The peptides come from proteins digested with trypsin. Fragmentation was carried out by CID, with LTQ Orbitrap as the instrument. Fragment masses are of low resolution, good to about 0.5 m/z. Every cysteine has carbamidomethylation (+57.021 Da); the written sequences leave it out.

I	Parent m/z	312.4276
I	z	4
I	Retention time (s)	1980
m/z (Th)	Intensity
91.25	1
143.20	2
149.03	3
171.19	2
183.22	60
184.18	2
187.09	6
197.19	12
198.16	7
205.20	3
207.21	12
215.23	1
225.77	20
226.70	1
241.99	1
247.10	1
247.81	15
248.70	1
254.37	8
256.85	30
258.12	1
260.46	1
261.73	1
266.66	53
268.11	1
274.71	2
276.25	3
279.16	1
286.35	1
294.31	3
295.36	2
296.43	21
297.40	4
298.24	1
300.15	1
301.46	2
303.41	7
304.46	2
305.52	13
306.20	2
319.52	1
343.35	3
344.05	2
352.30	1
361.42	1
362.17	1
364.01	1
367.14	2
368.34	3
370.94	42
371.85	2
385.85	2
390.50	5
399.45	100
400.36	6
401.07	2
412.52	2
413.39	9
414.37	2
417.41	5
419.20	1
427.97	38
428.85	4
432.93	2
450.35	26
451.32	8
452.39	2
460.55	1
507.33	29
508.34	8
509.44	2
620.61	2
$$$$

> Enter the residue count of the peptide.
It has 10 residues.

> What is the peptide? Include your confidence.
RILEDLGFQR [confident]

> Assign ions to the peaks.
b7++ at 399.45 | b6++ at 370.94 | b4++ at 256.85 | y4 at 507.33 | y3 at 450.35 | y3++ at 225.77 | b5-H2O++ at 305.52 | y4++ at 254.37 | y4 iso1 at 508.34 | y3 iso1 at 451.32 | y2 at 303.41 | y6++ at 368.34

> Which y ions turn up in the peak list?
y2, y3, y4 and y6.

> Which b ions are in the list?
b4, b6 and b7.